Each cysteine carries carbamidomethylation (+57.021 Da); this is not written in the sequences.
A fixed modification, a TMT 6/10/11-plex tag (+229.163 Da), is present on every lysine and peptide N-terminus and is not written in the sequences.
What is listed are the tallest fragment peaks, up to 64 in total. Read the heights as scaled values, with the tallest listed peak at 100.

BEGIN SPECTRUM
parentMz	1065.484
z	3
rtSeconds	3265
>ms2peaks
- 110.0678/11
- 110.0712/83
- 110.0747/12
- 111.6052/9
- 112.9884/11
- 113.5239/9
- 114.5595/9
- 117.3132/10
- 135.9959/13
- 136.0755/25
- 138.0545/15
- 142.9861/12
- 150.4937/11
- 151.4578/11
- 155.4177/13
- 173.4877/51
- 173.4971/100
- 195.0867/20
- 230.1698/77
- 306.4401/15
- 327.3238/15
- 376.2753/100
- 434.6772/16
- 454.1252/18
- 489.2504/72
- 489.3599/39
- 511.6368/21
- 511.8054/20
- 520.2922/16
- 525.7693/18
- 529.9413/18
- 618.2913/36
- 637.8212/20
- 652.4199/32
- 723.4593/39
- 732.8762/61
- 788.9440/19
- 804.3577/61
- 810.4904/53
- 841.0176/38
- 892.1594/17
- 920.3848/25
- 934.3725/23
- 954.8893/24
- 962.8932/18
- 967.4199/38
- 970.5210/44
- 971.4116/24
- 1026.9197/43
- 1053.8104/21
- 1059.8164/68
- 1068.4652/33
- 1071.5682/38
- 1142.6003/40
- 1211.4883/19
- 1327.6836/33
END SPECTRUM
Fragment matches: 376.2753 is y1, 110.0712 is imm(H), 230.1698 is whole tag, 489.2504 is b3, 1059.8164 is precursor-NH3^3, 732.8762 is y11^2, 804.3577 is b6, 810.4904 is y5, 970.5210 is y6, 1026.9197 is b17^2, 1142.6003 is y8, 489.3599 is y2, 723.4593 is y4, 967.4199 is b7, 1071.5682 is y7, 618.2913 is b4, 1068.4652 is b8, 1327.6836 is y10, 652.4199 is y3, 136.0755 is imm(Y), 195.0867 is internal HG, 962.8932 is b16^2
Possible identities:
* SGDEGEYTCTASNEHGQATCSAYLK 99%
Modifications: only the fixed ones
Elemental formula: C126[13C]8H206N34[15N]2O50S2
Bonds covered: 16 of 24
Neutral mass: 3193.430 Da
Stretches of unproven order: S1-D3, G5-E6, C9-E14

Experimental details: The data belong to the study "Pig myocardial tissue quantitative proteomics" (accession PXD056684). The sample analysed here came from Sus scrofa domesticus. The sample: strain: Large White; material: myocardial tissue. The peptides result from digestion with trypsin. Mass spectrometer Orbitrap Fusion, fragmentation HCD.